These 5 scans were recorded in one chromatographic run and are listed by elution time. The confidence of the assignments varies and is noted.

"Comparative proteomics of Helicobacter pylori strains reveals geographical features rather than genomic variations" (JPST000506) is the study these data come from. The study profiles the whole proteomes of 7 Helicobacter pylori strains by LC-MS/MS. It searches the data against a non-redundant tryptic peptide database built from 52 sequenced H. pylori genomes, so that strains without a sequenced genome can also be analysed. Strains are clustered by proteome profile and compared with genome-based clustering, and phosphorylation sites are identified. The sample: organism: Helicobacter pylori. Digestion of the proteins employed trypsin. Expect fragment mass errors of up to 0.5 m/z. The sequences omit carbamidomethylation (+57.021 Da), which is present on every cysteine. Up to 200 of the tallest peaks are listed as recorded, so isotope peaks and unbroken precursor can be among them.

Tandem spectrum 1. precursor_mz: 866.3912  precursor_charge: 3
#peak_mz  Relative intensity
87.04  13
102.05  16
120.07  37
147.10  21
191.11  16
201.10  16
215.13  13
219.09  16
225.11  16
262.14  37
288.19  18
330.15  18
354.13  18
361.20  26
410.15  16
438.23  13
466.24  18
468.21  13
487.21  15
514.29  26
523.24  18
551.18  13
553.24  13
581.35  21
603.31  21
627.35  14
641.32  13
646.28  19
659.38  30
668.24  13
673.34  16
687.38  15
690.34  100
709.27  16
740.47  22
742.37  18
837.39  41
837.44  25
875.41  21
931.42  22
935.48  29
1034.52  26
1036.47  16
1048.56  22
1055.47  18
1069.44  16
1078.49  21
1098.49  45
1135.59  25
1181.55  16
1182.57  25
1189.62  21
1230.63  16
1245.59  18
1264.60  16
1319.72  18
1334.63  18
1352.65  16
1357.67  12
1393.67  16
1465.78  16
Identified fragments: y2 262.14, y3 361.20, y6 603.31, y7 690.34, y8 837.39, y10 1098.49, y11 1245.59, y22^2+ 1189.62, b2 219.09, b11 1181.55, y7-NH3 673.34, b2-H2O 201.10, b13-NH3 1334.63, a2 191.11, immonium F 120.07
Rank 1: AFFDSNSNNALGLFNM(ox)FSGNAVSR with an M+1 precursor
Chance of being right: 0.90

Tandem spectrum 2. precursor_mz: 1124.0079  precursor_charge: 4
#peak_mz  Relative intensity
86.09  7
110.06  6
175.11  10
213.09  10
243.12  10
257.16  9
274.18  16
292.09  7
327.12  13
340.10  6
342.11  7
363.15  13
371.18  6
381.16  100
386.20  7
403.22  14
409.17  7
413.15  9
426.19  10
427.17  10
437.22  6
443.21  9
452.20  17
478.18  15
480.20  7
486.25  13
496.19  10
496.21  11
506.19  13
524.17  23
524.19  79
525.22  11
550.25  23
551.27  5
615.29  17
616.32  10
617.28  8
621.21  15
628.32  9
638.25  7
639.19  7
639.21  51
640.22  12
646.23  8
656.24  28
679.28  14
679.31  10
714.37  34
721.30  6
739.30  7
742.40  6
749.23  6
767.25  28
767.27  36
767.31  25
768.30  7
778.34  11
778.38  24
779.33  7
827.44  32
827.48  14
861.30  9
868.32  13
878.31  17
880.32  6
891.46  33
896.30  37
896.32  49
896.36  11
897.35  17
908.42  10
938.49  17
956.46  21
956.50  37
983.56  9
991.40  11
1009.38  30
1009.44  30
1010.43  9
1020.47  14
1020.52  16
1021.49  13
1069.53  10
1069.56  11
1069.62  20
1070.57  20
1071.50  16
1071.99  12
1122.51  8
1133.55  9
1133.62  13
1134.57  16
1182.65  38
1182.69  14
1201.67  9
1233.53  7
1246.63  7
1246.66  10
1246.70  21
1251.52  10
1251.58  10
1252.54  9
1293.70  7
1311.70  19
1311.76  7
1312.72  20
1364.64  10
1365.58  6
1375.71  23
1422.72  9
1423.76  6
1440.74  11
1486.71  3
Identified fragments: no assignments
Rank 1: unassigned

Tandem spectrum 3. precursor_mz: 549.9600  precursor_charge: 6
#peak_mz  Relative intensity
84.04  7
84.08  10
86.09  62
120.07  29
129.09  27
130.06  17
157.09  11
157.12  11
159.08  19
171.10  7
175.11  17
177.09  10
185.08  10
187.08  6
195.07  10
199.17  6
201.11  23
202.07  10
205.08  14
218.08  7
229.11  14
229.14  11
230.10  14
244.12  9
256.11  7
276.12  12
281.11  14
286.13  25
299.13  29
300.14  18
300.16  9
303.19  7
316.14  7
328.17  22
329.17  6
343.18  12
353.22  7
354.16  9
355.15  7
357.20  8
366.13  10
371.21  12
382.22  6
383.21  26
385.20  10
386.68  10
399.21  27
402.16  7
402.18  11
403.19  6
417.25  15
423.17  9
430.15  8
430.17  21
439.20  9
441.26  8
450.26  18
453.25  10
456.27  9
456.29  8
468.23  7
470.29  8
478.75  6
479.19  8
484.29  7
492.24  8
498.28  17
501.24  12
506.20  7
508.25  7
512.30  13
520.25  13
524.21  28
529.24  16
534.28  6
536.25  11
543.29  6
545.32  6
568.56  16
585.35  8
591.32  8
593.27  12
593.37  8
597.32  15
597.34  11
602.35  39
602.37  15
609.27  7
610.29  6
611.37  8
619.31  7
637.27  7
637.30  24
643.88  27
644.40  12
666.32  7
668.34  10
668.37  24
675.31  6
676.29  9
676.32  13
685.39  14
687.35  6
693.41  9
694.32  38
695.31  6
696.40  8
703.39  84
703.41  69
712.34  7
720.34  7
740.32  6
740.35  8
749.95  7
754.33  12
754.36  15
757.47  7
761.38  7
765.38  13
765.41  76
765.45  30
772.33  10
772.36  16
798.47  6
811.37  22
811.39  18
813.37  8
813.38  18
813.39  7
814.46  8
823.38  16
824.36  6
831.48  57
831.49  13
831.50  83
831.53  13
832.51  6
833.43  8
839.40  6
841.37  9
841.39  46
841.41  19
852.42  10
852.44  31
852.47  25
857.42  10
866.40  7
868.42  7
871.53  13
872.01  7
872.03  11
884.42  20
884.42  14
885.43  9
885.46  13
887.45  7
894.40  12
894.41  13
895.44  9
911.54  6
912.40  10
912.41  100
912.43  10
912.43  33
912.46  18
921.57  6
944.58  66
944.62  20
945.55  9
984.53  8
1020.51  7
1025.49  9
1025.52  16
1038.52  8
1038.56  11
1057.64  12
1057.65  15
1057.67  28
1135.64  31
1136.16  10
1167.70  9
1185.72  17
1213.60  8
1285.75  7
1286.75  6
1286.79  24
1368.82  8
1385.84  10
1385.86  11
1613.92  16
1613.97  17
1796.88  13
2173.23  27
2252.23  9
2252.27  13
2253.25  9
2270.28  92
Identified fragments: no assignments
Rank 1: unassigned

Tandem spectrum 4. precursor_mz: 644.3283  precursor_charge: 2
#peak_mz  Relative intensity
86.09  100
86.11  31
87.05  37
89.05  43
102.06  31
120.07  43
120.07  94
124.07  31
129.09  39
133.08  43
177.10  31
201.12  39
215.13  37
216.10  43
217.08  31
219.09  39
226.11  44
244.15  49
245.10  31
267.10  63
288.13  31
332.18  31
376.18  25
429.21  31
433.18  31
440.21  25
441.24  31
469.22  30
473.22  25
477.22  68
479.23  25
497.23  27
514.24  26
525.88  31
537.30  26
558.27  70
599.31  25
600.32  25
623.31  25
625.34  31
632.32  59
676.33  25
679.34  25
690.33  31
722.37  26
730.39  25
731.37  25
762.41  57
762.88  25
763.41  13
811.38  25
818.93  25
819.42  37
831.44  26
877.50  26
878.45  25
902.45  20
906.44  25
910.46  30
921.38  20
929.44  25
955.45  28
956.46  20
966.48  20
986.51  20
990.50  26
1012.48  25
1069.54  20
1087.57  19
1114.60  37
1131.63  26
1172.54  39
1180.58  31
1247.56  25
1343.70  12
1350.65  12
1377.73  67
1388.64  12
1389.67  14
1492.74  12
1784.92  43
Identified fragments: y4 469.22, b4 433.18, b9 762.41, b10 819.42, b2-H2O 201.12, y2 or b2 219.09, y3 or b3 332.18, y12 or b12 1069.54, immonium L/I 86.09
Rank 1: FALTGGGTGGHLSI
Chance of being right: 0.99

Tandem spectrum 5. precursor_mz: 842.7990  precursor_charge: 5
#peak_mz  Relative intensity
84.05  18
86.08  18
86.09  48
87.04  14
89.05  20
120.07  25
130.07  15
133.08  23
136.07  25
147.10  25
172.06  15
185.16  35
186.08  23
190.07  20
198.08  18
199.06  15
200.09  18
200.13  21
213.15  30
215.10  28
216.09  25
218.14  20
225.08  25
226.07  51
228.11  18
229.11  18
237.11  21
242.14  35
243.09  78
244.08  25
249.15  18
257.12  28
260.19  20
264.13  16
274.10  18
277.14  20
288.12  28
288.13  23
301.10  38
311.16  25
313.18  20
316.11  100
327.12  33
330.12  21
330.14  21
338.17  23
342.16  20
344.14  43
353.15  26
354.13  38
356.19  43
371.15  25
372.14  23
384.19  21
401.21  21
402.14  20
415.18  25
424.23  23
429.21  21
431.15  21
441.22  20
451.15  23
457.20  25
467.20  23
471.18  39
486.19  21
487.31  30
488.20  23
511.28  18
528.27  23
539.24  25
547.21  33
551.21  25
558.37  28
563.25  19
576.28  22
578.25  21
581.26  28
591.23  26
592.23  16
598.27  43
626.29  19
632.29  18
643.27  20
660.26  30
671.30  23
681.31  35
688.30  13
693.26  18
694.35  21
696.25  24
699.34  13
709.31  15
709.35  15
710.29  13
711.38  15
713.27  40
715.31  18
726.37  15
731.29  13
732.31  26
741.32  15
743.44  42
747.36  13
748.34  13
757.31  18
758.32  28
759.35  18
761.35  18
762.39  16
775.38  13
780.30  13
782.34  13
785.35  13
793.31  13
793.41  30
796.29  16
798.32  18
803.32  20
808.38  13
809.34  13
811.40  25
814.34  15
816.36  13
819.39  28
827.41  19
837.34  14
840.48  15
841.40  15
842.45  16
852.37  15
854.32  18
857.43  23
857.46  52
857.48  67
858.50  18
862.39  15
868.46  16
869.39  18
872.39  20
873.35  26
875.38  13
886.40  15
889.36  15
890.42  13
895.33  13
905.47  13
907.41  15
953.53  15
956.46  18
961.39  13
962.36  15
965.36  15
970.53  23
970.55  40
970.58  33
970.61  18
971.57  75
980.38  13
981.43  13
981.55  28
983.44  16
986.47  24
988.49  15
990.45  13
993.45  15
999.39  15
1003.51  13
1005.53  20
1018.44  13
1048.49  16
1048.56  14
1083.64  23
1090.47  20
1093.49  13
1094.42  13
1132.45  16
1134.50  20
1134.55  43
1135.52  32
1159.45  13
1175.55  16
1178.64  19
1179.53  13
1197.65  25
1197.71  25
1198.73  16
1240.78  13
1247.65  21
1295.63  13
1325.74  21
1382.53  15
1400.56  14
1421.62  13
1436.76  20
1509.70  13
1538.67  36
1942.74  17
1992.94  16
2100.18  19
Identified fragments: y1 147.10, y2 260.19, y4 487.31, y5 558.37, y7 743.44, y8 857.48, y9 970.55, y10 1083.64, y11 1197.65, y12 1325.74, b2 172.06, b4 344.14, b5 431.15, b12 990.45, y1-NH3 130.07, y2-H2O 242.14, y7-NH3 726.37, y8-NH3 840.48, y9-NH3 953.53, y13-NH3 1436.76, b4-NH3 327.12, b6-NH3 471.18, b9-H2O 715.31, b10-H2O 814.34, a4 316.11, a11 905.47, immonium L/I 86.09, immonium Y 136.07, y8 13C 858.50
Rank 1: NGTASGTSGVTGSNGQTYSQQAIQYLQGQQNILNNAANLLK
Chance of being right: 0.90